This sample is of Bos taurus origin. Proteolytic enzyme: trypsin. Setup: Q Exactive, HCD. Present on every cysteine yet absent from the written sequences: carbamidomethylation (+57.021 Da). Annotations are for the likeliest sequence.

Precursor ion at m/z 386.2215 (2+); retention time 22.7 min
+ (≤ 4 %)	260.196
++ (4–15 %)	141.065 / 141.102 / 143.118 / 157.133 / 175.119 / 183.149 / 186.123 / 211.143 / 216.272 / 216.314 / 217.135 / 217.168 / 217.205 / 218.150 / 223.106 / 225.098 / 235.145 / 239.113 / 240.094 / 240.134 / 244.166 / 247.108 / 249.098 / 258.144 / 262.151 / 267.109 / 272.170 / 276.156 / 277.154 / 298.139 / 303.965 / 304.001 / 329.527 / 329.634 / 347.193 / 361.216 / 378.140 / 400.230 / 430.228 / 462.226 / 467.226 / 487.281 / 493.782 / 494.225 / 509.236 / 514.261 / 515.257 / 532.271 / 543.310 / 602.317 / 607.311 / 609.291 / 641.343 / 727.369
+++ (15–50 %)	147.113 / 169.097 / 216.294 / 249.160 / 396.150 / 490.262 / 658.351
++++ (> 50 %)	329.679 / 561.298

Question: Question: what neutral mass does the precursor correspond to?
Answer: First m/z − 1.00728, then × 2: 770.428 Da.

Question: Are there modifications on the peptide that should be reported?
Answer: No modification to report.

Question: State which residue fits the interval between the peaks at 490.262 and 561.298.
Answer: Here the gap is 71.036, a match for alanine (A) with its residue mass of 71.037.

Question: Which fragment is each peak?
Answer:
- y6++, 329.679
- y5, 561.298
- y6, 658.351
- y4, 490.262
- y1, 175.119
- y3, 361.216
- a2, 183.149
- b2, 211.143
- int(PAE), 298.139
- y2, 262.151

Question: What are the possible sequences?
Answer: IPAEVSR - very likely, 90%; LPAEVSR - long shot, 5%

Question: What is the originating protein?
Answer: Leucine-rich repeat-containing protein 1 (LRRC1, A0A3Q1LTV0), residues 350 to 356; it is shared, with other genes numbering 1.

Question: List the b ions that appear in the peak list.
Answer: b2.

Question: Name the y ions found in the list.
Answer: y1, y2, y3, y4, y5 and y6.

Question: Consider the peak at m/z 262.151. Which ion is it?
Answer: The signal at m/z 262.151 corresponds to y2, namely the last 2 residues (SR), charge 1+.